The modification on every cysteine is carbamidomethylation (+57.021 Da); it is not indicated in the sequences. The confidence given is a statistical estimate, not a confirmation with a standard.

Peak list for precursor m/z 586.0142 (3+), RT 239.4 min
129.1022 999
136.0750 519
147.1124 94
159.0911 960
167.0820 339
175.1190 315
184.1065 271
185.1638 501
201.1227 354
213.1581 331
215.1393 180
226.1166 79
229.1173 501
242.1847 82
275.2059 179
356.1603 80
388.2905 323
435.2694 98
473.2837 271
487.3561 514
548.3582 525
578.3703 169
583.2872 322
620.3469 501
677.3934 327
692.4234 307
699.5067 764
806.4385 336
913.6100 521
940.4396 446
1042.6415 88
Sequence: QMIVELEDVLVVLKK [0.99]
Modifications: none; Calculated mass: 1755.0216 Da; Mass error: -0.5 ppm; Explained intensity: 43%; Cleavages seen: 9 of 14; Source protein: Transcriptional regulator, MerR family (PP_2472, Q88K21); Protein positions: 104-118; Measured neutral mass: 1755.021 Da; Residues the ladder does not order: Q1-I3, V4-E5, D8-V9, L10-V11
Marked peaks:
- y1, 147.1124
- y2, 275.2059
- y3, 388.2905
- y4, 487.3561
- y6, 699.5067
- y8, 913.6100
- y9, 1042.6415
- y10++, 578.3703
- y12++, 692.4234
- y1-H2O, 129.1022
- b3-NH3, 356.1603
- b5-H2O, 583.2872
- b8-H2O, 940.4396

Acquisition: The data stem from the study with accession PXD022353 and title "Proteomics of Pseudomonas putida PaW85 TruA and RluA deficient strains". Species sampled: Pseudomonas putida KT2440. Conditions of this sample: strain: PaW85 (KT2440 isogenic); material: whole cells; genotype: wild type; medium: M9 glucose + casamino acids; time: mid-log phase. Proteins were proteolysed with trypsin. Tandem mass spectra were obtained on LTQ Orbitrap XL.